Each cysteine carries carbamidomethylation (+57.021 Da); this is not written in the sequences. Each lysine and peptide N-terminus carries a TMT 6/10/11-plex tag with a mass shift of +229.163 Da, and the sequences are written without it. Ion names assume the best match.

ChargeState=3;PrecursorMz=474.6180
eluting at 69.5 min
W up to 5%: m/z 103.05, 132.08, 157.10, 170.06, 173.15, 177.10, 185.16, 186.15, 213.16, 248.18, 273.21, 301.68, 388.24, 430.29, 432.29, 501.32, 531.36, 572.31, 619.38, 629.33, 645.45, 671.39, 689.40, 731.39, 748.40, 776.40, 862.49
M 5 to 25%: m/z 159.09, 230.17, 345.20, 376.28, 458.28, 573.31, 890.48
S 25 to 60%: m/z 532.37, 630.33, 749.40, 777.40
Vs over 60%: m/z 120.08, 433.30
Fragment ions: 120.08 is imm. F, 157.10 is int. VG, 185.16 is int. IV-CO, 213.16 is int. IV, 230.17 is intact tag, 345.20 is b1, 376.28 is y1, 430.29 is a2, 433.30 is y2, 458.28 is b2, 532.37 is y3, 573.31 is b3, 630.33 is b4, 645.45 is y4, 749.40 is a5, 777.40 is b5, 862.49 is a6, 890.48 is b6
Proposed sequence: DIDGFIVGK
ID confidence: high, 99%
Modifications: only the fixed ones | Calculated mass: 1420.8332 Da | Intensity explained: 90% | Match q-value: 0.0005 | Species: Oreochromis niloticus | Order not shown by the fragments: none

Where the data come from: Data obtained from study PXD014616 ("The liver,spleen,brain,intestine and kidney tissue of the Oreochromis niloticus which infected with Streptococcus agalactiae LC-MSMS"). Biological source: Oreochromis niloticus niloticus. Sample conditions: fraction: 10. The proteins had been digested by trypsin. The peptide ions were fragmented by HCD; the mass spectrometer was Q Exactive.